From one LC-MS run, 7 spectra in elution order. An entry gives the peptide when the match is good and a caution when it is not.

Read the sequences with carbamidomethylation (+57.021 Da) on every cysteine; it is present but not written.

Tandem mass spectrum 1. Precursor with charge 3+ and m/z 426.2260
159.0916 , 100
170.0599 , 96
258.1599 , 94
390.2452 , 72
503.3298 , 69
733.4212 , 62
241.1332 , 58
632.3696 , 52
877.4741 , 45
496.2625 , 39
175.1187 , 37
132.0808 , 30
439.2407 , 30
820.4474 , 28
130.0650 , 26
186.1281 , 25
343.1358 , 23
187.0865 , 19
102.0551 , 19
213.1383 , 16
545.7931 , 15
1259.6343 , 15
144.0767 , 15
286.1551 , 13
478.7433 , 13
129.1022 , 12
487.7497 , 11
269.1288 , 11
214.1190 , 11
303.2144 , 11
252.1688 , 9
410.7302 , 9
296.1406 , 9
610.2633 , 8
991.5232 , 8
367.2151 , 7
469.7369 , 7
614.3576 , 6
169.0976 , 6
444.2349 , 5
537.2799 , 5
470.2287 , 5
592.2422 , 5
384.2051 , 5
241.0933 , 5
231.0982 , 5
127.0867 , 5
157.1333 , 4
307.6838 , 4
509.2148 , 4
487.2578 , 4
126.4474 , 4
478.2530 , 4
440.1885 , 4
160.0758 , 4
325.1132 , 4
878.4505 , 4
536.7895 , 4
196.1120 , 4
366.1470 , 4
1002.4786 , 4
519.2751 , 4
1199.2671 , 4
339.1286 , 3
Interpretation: WVNGSTEISKR [99%]
Mass error: -0.8 ppm; Cleavage: one end was not made by the enzyme
Peak annotations: 102.0551 (immonium E), 159.0916 (immonium W), 175.1187 (y1), 214.1190 (int(VN)), 231.0982 (int(TE)), 252.1688 (y4++), 258.1599 (a2), 286.1551 (b2), 303.2144 (y2), 307.6838 (y5-H2O++), 367.2151 (y6++), 390.2452 (y3), 410.7302 (y7++), 439.2407 (y8++), 440.1885 (b4-NH3), 487.2578 (y9-H2O++), 487.7497 (y9-NH3++), 496.2625 (y9++), 503.3298 (y4), 536.7895 (y10-H2O++), 537.2799 (y10-NH3++), 545.7931 (y10++), 614.3576 (y5-H2O), 632.3696 (y5), 733.4212 (y6), 820.4474 (y7), 877.4741 (y8), 991.5232 (y9)

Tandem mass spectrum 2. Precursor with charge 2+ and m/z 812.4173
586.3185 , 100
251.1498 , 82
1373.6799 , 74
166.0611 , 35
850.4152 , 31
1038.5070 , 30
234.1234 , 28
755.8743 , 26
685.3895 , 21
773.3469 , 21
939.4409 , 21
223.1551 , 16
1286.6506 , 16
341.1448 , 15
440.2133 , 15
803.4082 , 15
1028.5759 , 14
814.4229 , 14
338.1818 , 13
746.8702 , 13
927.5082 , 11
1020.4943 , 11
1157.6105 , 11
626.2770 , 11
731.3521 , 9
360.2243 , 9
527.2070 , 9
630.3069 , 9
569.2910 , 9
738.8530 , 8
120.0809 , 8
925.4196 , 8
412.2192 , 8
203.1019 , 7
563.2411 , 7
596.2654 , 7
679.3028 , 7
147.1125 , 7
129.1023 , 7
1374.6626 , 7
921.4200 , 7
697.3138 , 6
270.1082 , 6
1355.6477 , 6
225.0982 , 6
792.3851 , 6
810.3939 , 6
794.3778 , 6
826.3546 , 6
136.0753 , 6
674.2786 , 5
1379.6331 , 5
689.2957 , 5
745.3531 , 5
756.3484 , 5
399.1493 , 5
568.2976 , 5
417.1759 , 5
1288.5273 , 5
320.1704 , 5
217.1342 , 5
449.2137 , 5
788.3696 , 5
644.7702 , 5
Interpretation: IHSEETLEVPENVK [99%]
Mass error: +3.0 ppm; Cleavage: one end was not made by the enzyme
Peak annotations: 129.1023 (y1-H2O), 147.1125 (y1), 223.1551 (a2), 225.0982 (int(HS)), 251.1498 (b2), 320.1704 (b3-H2O), 338.1818 (b3), 341.1448 (int(PEN)), 360.2243 (y3), 440.2133 (int(VPEN)), 449.2137 (b4-H2O), 569.2910 (y5-NH3), 586.3185 (y5), 596.2654 (b5), 679.3028 (b6-H2O), 685.3895 (y6), 697.3138 (b6), 746.8702 (y13-H2O++), 755.8743 (y13++), 792.3851 (b7-H2O), 803.4082 (precursor-H2O++), 810.3939 (b7), 814.4229 (y7), 921.4200 (b8-H2O), 927.5082 (y8), 939.4409 (b8), 1020.4943 (b9-H2O), 1038.5070 (b9), 1157.6105 (y10), 1286.6506 (y11), 1373.6799 (y12)

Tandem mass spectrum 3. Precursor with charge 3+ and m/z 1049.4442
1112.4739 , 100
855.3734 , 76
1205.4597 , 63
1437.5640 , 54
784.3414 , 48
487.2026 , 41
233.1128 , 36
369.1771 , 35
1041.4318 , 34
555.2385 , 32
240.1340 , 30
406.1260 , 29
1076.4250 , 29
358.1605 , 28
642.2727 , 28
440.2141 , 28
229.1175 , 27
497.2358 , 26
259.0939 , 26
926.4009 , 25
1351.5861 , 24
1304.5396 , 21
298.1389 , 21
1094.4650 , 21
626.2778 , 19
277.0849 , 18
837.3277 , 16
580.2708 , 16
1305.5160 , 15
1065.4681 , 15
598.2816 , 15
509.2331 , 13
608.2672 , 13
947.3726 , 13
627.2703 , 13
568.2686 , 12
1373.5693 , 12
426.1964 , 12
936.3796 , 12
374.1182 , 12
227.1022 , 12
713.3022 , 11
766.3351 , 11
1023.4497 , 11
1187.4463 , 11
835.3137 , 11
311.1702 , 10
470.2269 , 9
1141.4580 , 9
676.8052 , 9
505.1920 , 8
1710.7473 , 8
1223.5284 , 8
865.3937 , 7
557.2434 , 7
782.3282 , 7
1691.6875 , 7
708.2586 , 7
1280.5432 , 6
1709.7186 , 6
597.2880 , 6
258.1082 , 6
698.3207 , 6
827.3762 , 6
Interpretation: LDEEPEAAADAPAAAEGTPAAETGDSAM(ox)EEVD [90%]
Mass error: +2.1 ppm; Cleavage: one end was not made by the enzyme
Peak annotations: 227.1022 (int(EP)), 229.1175 (b2), 233.1128 (y2), 240.1340 (int(APA)), 258.1082 (int(AAD)), 259.0939 (int(EE)), 277.0849 (int(M(ox)E)), 298.1389 (int(PEA)), 311.1702 (int(APAA)), 358.1605 (b3), 369.1771 (int(PEAA)), 374.1182 (int(DEE)), 406.1260 (int(M(ox)EE)), 440.2141 (int(PEAAA)), 470.2269 (int(PAAET)), 487.2026 (b4), 497.2358 (int(PAAAEG)), 505.1920 (int(M(ox)EEV)), 555.2385 (int(PEAAAD)), 713.3022 (b6), 766.3351 (b7-H2O), 784.3414 (b7), 827.3762 (a8), 855.3734 (b8), 926.4009 (b9), 1041.4318 (b10), 1094.4650 (b11-H2O), 1112.4739 (b11), 1280.5432 (b13), 1351.5861 (b14), 1373.5693 (y14-CH4SO), 1437.5640 (y14), 1709.7186 (b18)

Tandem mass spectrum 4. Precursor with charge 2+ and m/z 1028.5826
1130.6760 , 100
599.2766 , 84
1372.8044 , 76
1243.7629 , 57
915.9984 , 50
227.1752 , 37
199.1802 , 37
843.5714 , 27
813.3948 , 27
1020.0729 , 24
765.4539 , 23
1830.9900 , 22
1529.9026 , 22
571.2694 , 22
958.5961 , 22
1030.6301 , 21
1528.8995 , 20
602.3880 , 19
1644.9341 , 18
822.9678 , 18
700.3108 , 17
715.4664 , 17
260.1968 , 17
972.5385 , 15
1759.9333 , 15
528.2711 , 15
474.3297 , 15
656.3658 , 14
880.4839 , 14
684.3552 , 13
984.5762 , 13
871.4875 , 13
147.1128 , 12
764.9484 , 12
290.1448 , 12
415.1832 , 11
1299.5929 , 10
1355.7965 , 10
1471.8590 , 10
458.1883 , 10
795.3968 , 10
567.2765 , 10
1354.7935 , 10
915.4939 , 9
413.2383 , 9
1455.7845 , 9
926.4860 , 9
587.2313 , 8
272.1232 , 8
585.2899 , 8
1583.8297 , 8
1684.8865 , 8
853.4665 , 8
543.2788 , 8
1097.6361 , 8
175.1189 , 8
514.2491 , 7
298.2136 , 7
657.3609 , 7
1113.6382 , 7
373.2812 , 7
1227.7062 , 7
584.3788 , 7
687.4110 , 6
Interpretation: ILADDGVEITADKIQTLIK [99%]
Mass error: +2.1 ppm; Cleavage: one end was not made by the enzyme
Peak annotations: 147.1128 (y1), 199.1802 (a2), 227.1752 (b2), 260.1968 (y2), 272.1232 (int(DGV)), 298.2136 (b3), 373.2812 (y3), 413.2383 (b4), 415.1832 (int(LADD)), 474.3297 (y4), 528.2711 (b5), 567.2765 (b6-H2O), 584.3788 (y5-H2O), 585.2899 (b6), 602.3880 (y5), 656.3658 (a7), 684.3552 (b7), 715.4664 (y6), 764.9484 (y14++), 795.3968 (b8-H2O), 813.3948 (b8), 843.5714 (y7), 915.4939 (y17++), 926.4860 (b9), 958.5961 (y8), 1020.0729 (precursor-NH3++), 1113.6382 (y10-NH3), 1130.6760 (y10), 1243.7629 (y11), 1354.7935 (y12-H2O), 1355.7965 (y12-NH3), 1372.8044 (y12), 1471.8590 (y13), 1528.8995 (y14), 1529.9026 (y14 13C)

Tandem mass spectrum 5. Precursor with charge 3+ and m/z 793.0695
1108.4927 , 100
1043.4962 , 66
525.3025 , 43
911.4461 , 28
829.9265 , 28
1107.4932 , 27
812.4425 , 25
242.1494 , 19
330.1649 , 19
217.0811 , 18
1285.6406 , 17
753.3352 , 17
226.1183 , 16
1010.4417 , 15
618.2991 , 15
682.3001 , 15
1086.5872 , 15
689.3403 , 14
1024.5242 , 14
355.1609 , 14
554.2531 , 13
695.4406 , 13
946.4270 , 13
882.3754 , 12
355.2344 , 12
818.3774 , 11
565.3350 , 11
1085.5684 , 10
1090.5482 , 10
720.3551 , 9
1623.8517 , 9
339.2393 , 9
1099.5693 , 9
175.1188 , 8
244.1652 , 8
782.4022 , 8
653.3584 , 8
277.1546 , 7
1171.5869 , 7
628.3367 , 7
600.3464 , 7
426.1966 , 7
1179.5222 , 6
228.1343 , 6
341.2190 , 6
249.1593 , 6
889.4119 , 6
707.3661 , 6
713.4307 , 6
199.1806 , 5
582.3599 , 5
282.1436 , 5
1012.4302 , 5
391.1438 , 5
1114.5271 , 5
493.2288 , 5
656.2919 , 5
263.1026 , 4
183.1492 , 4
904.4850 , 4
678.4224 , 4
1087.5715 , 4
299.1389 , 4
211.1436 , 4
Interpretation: LQLLNISSTDIAPGAEATQM(ox)MR isolated at M+1 [55%]; LQLLNISSTDIAPGAEATQMM(ox)R isolated at M+1 [45%]
Positional isomers that this scan does not fully resolve.
Peak annotations under the best match: 175.1188 (y1), 226.1183 (int(APG)), 242.1494 (b2), 330.1649 (int(TDI)), 341.2190 (int(LLN)), 355.1609 (int(PGAE)), 355.2344 (b3), 391.1438 (int(SSTD)), 426.1966 (int(PGAEA)), 554.2531 (y10++), 565.3350 (b5-NH3), 582.3599 (b5), 618.2991 (y5-CH4SO), 678.4224 (b6-NH3), 682.3001 (y5), 689.3403 (y6-CH4SO), 695.4406 (b6), 753.3352 (y6), 818.3774 (y7-CH4SO), 882.3754 (y7), 889.4119 (y17-NH3++), 946.4270 (y18-NH3++), 1010.4417 (y9), 1043.4962 (y10-CH4SO), 1085.5684 (b10), 1107.4932 (y10), 1108.4927 (y10 13C), 1114.5271 (y11-CH4SO), 1623.8517 (b16)

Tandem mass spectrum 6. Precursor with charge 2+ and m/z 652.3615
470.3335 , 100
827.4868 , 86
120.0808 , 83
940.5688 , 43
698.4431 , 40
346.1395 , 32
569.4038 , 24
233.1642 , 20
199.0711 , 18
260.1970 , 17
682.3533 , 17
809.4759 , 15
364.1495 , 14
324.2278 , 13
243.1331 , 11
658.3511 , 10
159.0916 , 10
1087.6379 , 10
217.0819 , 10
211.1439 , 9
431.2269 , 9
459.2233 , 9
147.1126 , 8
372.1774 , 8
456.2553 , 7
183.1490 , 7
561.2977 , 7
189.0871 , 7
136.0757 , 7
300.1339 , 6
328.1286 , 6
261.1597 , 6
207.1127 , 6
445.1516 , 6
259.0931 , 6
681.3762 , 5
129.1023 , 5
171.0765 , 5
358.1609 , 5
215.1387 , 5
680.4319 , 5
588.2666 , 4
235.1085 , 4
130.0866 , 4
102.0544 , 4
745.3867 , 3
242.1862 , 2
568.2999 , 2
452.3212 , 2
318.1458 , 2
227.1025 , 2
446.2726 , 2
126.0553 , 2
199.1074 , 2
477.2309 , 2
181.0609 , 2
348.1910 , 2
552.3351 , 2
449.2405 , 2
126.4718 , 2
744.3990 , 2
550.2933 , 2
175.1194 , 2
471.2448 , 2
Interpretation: ESFLEEVPILK [99%]
Mass error: +1.0 ppm; Cleavage: one end was not made by the enzyme
Peak annotations: 102.0544 (a1), 120.0808 (immonium F), 129.1023 (y1-H2O), 130.0866 (y1-NH3), 147.1126 (y1), 183.1490 (int(PI-CO)), 189.0871 (a2), 199.0711 (b2-H2O), 207.1127 (int(SF-CO)), 211.1439 (int(PI)), 215.1387 (int(LE-CO)), 217.0819 (b2), 233.1642 (int(FL-CO)), 235.1085 (int(SF)), 242.1862 (y2-H2O), 243.1331 (int(LE)), 259.0931 (int(EE)), 260.1970 (y2), 261.1597 (int(FL)), 324.2278 (int(PIL)), 346.1395 (b3-H2O), 348.1910 (int(SFL)), 358.1609 (int(EEV)), 364.1495 (b3), 372.1774 (int(LEE)), 449.2405 (a4), 452.3212 (y4-H2O), 459.2233 (b4-H2O), 470.3335 (y4), 471.2448 (int(LEEV)), 477.2309 (b4), 569.4038 (y5), 588.2666 (b5-H2O), 680.4319 (y6-H2O), 698.4431 (y6), 809.4759 (y7-H2O), 827.4868 (y7), 940.5688 (y8), 1087.6379 (y9)

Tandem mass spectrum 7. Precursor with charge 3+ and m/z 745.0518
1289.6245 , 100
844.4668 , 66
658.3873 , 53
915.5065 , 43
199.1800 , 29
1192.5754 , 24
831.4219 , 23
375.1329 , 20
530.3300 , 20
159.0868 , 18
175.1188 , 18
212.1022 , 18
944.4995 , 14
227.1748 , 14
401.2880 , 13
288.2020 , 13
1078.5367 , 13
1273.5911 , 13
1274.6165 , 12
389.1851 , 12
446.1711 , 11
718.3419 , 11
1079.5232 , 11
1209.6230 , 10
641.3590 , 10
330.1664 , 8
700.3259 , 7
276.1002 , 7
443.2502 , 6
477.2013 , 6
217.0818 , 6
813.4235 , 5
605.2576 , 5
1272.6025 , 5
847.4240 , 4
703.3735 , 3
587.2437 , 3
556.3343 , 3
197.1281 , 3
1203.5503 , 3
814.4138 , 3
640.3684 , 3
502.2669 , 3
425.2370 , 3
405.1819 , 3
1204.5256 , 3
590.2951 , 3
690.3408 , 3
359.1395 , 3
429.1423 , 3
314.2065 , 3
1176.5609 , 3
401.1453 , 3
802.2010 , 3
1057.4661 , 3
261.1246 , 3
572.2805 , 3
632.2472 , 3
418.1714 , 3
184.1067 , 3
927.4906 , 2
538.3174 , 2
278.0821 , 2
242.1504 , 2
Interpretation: LLSELM(ox)QIPNM(diox)AWQEIIR [90%]
Mass error: +2.4 ppm
Peak annotations: 175.1188 (y1), 184.1067 (int(PN-CO)), 199.1800 (a2), 212.1022 (int(PN)), 217.0818 (int(SE)), 227.1748 (b2), 242.1504 (int(QI)), 261.1246 (int(LM(ox))), 276.1002 (int(M(ox)Q)), 278.0821 (int(NM(diox))), 288.2020 (y2), 314.2065 (b3), 330.1664 (int(LSE)), 375.1329 (int(PNM(diox))), 389.1851 (int(LM(ox)Q)), 401.2880 (y3), 425.2370 (b4-H2O), 443.2502 (b4), 446.1711 (int(PNM(diox)A)), 477.2013 (int(SELM(ox))), 502.2669 (int(LM(ox)QI)), 530.3300 (y4), 538.3174 (b5-H2O), 556.3343 (b5), 632.2472 (int(PNM(diox)AW)), 640.3684 (y5-H2O), 641.3590 (y5-NH3), 658.3873 (y5), 703.3735 (b6), 813.4235 (b7-H2O), 831.4219 (b7), 844.4668 (y6), 915.5065 (y7), 927.4906 (b8-NH3), 944.4995 (b8), 1078.5367 (y8), 1192.5754 (y9), 1272.6025 (y10-NH3), 1289.6245 (y10)

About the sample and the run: Sampled organism(s): Sordaria macrospora. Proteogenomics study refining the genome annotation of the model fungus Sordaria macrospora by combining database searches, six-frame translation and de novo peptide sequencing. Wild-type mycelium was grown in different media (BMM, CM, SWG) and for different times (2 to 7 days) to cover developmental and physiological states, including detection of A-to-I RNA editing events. Sample details: strain: R19027 (wild type); genotype: wild type; genome: PRJNA391581; material: mycelium; time: 7 days; medium: BMM liquid medium; method: trypsin digestion, pH 8. Protein digestion was performed with trypsin.